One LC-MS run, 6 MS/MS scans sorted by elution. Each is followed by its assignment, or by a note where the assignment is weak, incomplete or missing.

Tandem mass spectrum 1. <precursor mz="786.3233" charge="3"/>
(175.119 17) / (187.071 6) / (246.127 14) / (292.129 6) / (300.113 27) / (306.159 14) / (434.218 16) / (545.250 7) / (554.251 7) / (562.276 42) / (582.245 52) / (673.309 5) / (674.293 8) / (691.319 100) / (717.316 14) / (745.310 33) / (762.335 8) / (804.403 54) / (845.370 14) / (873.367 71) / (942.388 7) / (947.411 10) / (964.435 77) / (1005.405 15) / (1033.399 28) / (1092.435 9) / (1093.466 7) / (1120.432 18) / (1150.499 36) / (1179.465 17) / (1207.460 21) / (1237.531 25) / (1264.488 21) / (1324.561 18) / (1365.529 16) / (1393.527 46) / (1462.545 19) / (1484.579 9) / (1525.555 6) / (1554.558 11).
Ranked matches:
1. C[Pyro-carbamidomethyl]RPGQYQC[Carbamidomethyl]SSGEC[Carbamidomethyl]IEQQMR | leaning
Neutral mass: 2355.948 Da
Labelled peaks: 691.319 [y5], 964.435 [y7], 873.367 [b7], 804.403 [y6], 582.245 [b5], 1393.527 [b12], 562.276 [y4], 1150.499 [y9], 745.310 [b6], 1033.399 [b8], 300.113 [b2], 1237.531 [y10], 1207.460 [b10], 1264.488 [b11], 1324.561 [y11], 1120.432 [b9], 1179.465 [a10], 175.119 [y1], 434.218 [y3], 1365.529 [a12], 1005.405 [a8], 845.370 [a7], 306.159 [y2], 717.316 [a6], 947.411 [y7-NH3], 1092.435 [a9], 1484.579 [y12], 674.293 [y5-NH3], 1093.466 [y8], 545.250 [y4-NH3], 554.251 [a5], 292.129 [int QY], 187.071 [int GE], 673.309 [y5-H2O]

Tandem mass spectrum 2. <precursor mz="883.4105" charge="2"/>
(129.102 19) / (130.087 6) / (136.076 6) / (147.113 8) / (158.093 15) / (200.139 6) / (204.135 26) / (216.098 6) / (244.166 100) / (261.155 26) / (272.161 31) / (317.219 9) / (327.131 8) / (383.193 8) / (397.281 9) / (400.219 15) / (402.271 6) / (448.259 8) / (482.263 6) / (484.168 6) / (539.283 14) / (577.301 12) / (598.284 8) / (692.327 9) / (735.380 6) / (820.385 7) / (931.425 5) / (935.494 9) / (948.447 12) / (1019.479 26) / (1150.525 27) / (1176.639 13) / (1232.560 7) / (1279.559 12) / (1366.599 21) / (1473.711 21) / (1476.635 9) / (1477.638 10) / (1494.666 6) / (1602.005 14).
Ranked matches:
1. [Carbamidomethyl]-TLQSEMAQQDEMIGK | tentative
Neutral mass: 1764.806 Da
Labelled peaks: 244.166 [a2], 272.161 [b2], 1150.525 [y10], 1019.479 [y9], 204.135 [y2], 1366.599 [y12], 129.102 [y1-H2O], 400.219 [b3], 1279.559 [y11], 948.447 [y8], 577.301 [y5], 1477.638 [y13-NH3], 692.327 [y6], 317.219 [y3], 1476.635 [y13-H2O], 383.193 [b3-NH3], 448.259 [y4], 598.284 [b5-H2O], 147.113 [y1], 820.385 [y7], 1494.666 [y13], 130.087 [y1-NH3], 216.098 [int QS], 931.425 [y8-NH3]

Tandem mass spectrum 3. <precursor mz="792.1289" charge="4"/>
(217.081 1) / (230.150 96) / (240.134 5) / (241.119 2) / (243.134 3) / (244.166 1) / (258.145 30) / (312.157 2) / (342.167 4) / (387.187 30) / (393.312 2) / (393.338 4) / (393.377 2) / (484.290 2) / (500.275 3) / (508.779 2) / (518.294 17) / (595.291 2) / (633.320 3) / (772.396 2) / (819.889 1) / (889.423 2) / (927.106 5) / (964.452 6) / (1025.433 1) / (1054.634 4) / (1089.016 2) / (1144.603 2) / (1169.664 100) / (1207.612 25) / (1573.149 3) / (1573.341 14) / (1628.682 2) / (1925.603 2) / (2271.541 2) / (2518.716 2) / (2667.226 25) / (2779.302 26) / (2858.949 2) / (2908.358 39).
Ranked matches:
1. [Carbamidomethyl]-SLEISEQEAAQREEAYEENIRDLTER | doubtful
Neutral mass: 3164.486 Da
Labelled peaks: 230.150 [a2], 2908.358 [y24], 387.187 [b3], 258.145 [b2], 2779.302 [y23], 518.294 [y4], 240.134 [b2-H2O], 927.106 [y23(3+)], 243.134 [int LE], 500.275 [b4], 633.320 [y5], 889.423 [y22(3+)], 508.779 [y8(2+)], 772.396 [y6-NH3], 217.081 [int SE]

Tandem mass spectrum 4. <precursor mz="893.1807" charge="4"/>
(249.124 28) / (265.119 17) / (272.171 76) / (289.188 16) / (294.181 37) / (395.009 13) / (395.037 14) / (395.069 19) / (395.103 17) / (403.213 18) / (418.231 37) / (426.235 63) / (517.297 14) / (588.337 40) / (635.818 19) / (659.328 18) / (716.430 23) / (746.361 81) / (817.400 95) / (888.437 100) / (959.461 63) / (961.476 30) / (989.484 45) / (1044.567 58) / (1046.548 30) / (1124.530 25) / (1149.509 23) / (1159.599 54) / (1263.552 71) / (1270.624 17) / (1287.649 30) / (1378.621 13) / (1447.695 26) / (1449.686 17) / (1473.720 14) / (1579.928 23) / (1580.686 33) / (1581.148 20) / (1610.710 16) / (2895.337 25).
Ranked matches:
1. TFPTINPTTEEVIC[Carbamidomethyl]HVQEADQN[Deamidated]DVNKAVEAAK | leaning
2. TFPTINPTTEEVIC[Carbamidomethyl]HVQEADQNDVN[Deamidated]KAVEAAK | doubtful
The site of the modification is ambiguous.
Protein's organism: Schistosoma mansoni | Neutral mass: 3568.694 Da
Labelled peaks for the leading candidate: 426.235 [int PTIN], 1044.567 [y10], 1159.599 [y11], 588.337 [y6], 418.231 [y4], 1287.649 [y12], 249.124 [b2], 716.430 [y7], 635.818 [y12-NH3(2+)], 1270.624 [y12-NH3], 289.188 [y3], 517.297 [y5], 1473.720 [y14]

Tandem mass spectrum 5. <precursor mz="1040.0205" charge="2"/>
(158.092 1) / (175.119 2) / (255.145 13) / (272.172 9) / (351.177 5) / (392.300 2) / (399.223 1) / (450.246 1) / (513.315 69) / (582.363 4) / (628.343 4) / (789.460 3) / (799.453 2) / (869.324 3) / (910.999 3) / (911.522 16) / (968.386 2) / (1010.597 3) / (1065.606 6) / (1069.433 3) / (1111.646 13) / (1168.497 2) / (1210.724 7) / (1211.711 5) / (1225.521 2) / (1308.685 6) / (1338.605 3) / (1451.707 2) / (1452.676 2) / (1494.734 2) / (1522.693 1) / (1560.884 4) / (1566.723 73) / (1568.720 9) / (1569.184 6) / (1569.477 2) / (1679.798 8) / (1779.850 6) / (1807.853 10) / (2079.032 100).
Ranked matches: not identified
Neutral mass: 2078.026 Da

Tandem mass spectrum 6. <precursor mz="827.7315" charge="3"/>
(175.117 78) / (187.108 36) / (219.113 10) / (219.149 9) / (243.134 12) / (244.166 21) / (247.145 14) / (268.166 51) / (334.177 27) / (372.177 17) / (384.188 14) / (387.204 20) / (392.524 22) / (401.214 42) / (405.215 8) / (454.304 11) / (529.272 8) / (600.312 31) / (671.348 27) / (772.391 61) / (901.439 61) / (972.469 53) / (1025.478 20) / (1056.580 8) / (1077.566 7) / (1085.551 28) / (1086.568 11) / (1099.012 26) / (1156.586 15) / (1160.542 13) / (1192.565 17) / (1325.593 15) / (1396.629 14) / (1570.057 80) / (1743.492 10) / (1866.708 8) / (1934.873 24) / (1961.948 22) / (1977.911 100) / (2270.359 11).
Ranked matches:
1. VSVFAPVELESEALAETAAQPER, carrying a calcium ion in place of two protons (+37.947 Da) at an undetermined site | fairly confident
Neutral mass: 2480.173 Da
Labelled peaks: 1977.911 [y18], 175.117 [y1], 772.391 [y7], 901.439 [y8], 972.469 [y9], 268.166 [b3-H2O], 401.214 [y3], 187.108 [b2], 600.312 [y5], 1085.551 [y10], 334.177 [int SVF], 671.348 [y6], 1934.873 [b19-H2O], 1156.586 [y11], 1325.593 [b12], 384.188 [y3-NH3], 1396.629 [b13], 247.145 [int VF], 243.134 [int LE], 219.113 [int FA], 219.149 [int VF-CO], 405.215 [int SVFA], 529.272 [y4]

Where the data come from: The sample originates from Schistosoma mansoni. Experimental condition: material: esophageal fragment; time: adult, 45 days after mouse infection. Protease used: trypsin.